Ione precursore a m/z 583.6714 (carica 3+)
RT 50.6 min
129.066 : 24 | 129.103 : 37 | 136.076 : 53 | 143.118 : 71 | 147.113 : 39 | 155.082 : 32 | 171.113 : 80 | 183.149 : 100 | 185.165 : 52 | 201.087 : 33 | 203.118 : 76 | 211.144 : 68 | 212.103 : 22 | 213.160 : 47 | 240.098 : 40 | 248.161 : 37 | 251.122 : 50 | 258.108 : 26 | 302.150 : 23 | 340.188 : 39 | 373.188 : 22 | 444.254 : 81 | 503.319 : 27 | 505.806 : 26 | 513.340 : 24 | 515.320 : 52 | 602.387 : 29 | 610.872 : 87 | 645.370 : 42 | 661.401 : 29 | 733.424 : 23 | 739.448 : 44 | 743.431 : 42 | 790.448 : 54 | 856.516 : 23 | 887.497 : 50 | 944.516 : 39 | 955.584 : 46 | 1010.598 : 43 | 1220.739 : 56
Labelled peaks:
y1 +K	147.113
y2 +T	248.161
y5 +AAL	503.319
y6 +V	602.387
y7 +H	739.448
y10 +SAL	1010.598
y10^2+	505.806
y12 +PL	1220.739
y12^2+	610.872
y13^2+ +T	661.401
b2 +VA	171.113
y1-18	129.103
a2	143.118
Peptide call: VAEQTPLSALHVAALTK
Probability: 99%
Modifications: none | Matched intensity: 34% | Order taken from the database: V1-A2, E3-Q4, P6-L7, S8-L10, A13-L15

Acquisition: Enzyme used for proteolysis: trypsin. The data were collected using HCD fragmentation.